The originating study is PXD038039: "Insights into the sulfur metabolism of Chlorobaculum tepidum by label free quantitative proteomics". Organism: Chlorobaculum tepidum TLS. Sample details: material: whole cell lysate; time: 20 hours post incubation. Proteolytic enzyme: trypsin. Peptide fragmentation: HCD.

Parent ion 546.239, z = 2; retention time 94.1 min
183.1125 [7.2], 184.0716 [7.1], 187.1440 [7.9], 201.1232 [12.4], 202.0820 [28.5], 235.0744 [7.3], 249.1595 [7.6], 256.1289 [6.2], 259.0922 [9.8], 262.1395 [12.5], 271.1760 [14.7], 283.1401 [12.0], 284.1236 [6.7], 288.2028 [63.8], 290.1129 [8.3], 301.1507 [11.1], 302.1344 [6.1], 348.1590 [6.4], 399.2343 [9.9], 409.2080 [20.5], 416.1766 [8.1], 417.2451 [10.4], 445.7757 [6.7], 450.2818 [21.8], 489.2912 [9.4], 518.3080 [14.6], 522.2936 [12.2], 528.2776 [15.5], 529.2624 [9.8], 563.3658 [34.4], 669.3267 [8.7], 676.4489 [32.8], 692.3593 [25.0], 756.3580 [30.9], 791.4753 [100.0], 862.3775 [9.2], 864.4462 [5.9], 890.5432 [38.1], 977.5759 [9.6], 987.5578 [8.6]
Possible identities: {"DGYSM(ox)IFDK": "strong"}
Theoretical neutral mass: 1090.4641 Da
Share of listed intensity explained: 16%
From protein: Outer membrane protein OmpH (ompH, Q8KFR8)
Position in protein: 152-160
Species: Chlorobaculum tepidum
Measured neutral mass: 1090.463 Da
Stretches of unproven order: D1-Y3, D8-K9
Labelled peaks: 756.3580 [y6]; 692.3593 [y6-CH4SO]; 409.2080 [y3]; 262.1395 [y2]; 522.2936 [y4]; 669.3267 [y5]
Another precursor seems to contribute: NSVDIIFKR (2+), giving 202.0820 [b2]; 301.1507 [b3]; 416.1766 [b4]; 450.2818 [y3]; 529.2624 [b5]; 563.3658 [y4]; 676.4489 [y5]; 791.4753 [y6]; 890.5432 [y7]; 977.5759 [y8]